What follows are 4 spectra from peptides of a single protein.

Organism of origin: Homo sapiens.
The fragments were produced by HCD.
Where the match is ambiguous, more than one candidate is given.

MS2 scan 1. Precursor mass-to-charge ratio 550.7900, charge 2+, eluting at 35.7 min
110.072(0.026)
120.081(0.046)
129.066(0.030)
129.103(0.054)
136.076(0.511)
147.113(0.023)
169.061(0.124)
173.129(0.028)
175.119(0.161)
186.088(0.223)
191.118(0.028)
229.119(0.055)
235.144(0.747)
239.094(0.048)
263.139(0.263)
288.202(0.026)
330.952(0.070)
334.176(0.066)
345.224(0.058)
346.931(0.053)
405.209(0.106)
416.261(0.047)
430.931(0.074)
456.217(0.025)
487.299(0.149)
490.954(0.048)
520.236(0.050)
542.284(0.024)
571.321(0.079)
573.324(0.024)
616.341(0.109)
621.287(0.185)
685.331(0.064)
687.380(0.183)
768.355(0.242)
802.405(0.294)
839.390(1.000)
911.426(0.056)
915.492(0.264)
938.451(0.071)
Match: GQLDAEAAGLR
Match probability: 99%
Peak labels: 802.405 = y8, 915.492 = y9, 186.088 = b2, 687.380 = y7, 175.119 = y1, 487.299 = y5, 169.061 = b2-NH3, 616.341 = y6, 345.224 = y3, 416.261 = y4, 288.202 = y2

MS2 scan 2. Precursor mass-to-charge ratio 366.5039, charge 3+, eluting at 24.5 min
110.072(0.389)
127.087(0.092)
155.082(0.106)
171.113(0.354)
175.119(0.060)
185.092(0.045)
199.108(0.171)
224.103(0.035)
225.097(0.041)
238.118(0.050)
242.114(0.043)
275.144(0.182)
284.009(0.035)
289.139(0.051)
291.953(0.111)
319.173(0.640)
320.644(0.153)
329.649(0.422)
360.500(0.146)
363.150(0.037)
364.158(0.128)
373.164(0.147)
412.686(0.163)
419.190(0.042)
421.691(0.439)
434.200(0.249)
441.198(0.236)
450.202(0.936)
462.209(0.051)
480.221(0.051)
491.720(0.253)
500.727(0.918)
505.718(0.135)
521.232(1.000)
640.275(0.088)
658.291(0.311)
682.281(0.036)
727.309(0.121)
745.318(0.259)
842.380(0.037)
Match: PTGPSHSDSGR
Match probability: 99%
Peak labels: 521.232 = y5, 450.202 = y9++, 500.727 = y10++, 319.173 = y3, 421.691 = y8++, 329.649 = y6++, 110.072 = Imm-H, 171.113 = a2, 658.291 = y6, 745.318 = y7, 491.720 = y10-H2O++, 434.200 = y4, 441.198 = y9-H2O++, 199.108 = b2, 412.686 = y8-H2O++, 320.644 = y6-H2O++, 373.164 = y7++, 360.500 = precursor-H2O+++, 364.158 = y7-H2O++, 727.309 = y7-H2O, 155.082 = int GP, 127.087 = int GP-CO, 640.275 = y6-H2O, 175.119 = y1, 289.139 = b6++, 238.118 = b3-H2O, 185.092 = int PS, 242.114 = int GPS, 225.097 = int SH, 842.380 = y8, 224.103 = int GPS-H2O

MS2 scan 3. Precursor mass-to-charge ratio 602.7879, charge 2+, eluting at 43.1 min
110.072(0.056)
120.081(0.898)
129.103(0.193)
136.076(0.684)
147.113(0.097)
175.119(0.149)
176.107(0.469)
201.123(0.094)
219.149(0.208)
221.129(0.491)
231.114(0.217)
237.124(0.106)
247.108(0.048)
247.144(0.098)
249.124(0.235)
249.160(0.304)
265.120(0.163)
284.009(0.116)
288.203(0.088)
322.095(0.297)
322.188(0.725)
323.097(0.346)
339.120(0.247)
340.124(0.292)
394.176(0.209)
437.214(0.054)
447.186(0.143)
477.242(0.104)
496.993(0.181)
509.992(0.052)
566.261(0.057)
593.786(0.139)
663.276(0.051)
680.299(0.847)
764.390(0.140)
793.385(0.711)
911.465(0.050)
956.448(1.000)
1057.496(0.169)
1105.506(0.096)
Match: FTYINEDFR
Match probability: 99%
Peak labels: 956.448 = y7, 120.081 = Imm-F, 680.299 = y5, 322.188 = y2, 793.385 = y6, 136.076 = Imm-Y, 221.129 = a2, 249.124 = b2, 231.114 = b2-H2O, 394.176 = b3-H2O, 1057.496 = y8, 265.120 = int TY, 175.119 = y1, 593.786 = precursor-H2O++, 237.124 = int TY-CO, 566.261 = y4, 437.214 = y3, 663.276 = y5-NH3, 247.108 = int TY-H2O

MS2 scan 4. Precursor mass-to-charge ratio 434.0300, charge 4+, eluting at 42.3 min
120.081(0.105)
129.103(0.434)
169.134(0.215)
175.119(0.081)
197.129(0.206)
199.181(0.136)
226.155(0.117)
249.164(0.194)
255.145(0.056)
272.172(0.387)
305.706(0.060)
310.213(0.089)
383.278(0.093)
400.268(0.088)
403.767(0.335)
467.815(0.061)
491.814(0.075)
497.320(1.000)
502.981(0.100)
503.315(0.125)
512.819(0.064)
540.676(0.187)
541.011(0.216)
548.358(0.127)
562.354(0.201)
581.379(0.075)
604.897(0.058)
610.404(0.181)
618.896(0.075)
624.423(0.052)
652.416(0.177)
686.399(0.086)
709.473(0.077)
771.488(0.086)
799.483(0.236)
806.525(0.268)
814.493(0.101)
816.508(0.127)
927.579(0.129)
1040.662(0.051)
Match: LIRPTAFKPVLPKPR
Match probability: 99%
Peak labels: 497.320 = y4, 272.172 = y2, 403.767 = y7++, 806.525 = y7, 799.483 = b7, 541.011 = y14+++ iso1, 169.134 = int PV-CO, 197.129 = int PV, 562.354 = b10++, 249.164 = y4++, 540.676 = y14+++, 610.404 = y5, 652.416 = b6, 199.181 = a2, 927.579 = b8, 503.315 = y13+++ iso1, 226.155 = int KP, 120.081 = Imm-F, 502.981 = y13+++, 383.278 = b3, 310.213 = int PVL, 400.268 = y3, 771.488 = b14-NH3++, 175.119 = y1, 709.473 = y6, 618.896 = b11++, 581.379 = b5, 512.819 = b9++, 467.815 = y8++, 305.706 = y5++, 255.145 = y2-NH3, 624.423 = a6

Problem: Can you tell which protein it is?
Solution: Leucine zipper putative tumor suppressor 2 (LZTS2, Q9BRK4).

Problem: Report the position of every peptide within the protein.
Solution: FTYINEDFR (88-96), LIRPTAFKPVLPKPR (142-156), PTGPSHSDSGR (265-275), GQLDAEAAGLR (528-538).

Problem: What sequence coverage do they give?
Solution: 7% of the protein: 46 of 669 residues.